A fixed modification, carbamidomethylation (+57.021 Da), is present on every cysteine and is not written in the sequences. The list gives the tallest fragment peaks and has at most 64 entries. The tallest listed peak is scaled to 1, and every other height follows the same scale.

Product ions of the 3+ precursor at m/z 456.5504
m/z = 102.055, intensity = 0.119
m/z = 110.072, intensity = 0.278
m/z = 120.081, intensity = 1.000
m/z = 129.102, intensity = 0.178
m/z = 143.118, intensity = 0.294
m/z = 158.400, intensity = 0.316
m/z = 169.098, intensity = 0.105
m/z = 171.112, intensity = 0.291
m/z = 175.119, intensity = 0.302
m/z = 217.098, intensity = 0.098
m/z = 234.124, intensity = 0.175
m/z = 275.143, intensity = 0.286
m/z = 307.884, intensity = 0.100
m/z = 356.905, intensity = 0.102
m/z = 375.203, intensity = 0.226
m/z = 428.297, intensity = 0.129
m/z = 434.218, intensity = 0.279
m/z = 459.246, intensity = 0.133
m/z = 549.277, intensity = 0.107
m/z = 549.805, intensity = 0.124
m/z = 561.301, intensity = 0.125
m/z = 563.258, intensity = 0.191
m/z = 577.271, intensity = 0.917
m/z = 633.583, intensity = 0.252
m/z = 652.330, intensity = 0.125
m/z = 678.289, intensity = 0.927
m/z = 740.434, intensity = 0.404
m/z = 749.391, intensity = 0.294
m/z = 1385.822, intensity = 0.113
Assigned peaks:
y1 +R	175.119
y3 +MQ	434.218
y4 +E	563.258
y5 +D	678.289
b5	577.271
a5	549.277
imm(E)	102.055
imm(F)	120.081
Leading candidate: SRDAFIDEMQR (99%)
Mods: none
Calculated mass: 1366.6299 Da
Bond coverage: 5 of 10
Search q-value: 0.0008
Source protein: Probable endonuclease 4 (nfo, P0A6C2)
Position in protein: 87-97
Taxon: Escherichia coli
Measured neutral mass: 1366.629 Da
Residues the ladder does not order: S1-F5, M9-Q10

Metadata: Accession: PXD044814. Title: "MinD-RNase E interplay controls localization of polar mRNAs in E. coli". The sample is from Escherichia coli. Sample details: strain: chi1488 (minicell-producing); material: minicells (cell poles); extract: anti-GFP pull-down of MS2-GFP-bound RNA, on-bead tryptic digest. Enzymatic digestion was performed using trypsin. Mass spectrometer: Q Exactive Plus. These are deconvoluted peaks, so an ion of higher charge, the precursor included, can appear at its 1+ m/z.